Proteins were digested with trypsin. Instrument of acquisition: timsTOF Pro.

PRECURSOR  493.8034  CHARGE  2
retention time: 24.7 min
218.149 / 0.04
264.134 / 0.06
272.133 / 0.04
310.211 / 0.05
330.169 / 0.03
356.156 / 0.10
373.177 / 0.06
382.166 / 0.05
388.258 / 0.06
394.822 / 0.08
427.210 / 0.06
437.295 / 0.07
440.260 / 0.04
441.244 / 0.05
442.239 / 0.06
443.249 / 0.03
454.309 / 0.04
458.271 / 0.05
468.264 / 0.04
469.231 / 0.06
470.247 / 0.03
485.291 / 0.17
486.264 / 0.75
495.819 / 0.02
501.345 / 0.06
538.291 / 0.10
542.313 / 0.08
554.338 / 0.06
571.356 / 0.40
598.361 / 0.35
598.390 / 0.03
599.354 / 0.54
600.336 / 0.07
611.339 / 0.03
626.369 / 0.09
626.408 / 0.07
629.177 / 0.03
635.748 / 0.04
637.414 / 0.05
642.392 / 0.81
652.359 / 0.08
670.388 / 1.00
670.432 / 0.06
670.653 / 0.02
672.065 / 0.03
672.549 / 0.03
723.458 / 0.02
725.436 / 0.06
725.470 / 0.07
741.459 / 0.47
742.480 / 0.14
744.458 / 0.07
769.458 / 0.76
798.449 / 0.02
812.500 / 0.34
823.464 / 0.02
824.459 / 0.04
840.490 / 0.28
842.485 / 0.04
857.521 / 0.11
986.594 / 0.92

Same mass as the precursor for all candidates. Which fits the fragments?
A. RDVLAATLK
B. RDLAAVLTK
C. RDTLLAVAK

Choice C, RDTLLAVAK.

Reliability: almost certain
Peak labels: 218.149 is y2, 272.133 is b2, 356.156 is b3-NH3, 373.177 is b3, 388.258 is y4, 443.249 is internal-DTLL, 458.271 is a4, 468.264 is b4-H2O, 485.291 is precursor-NH3^2, 486.264 is b4, 501.345 is y5, 571.356 is a5, 599.354 is b5, 642.392 is a6, 670.388 is b6, 741.459 is a7, 769.458 is b7, 812.500 is y8-H2O, 823.464 is b8-NH3, 840.490 is b8, 986.594 is precursor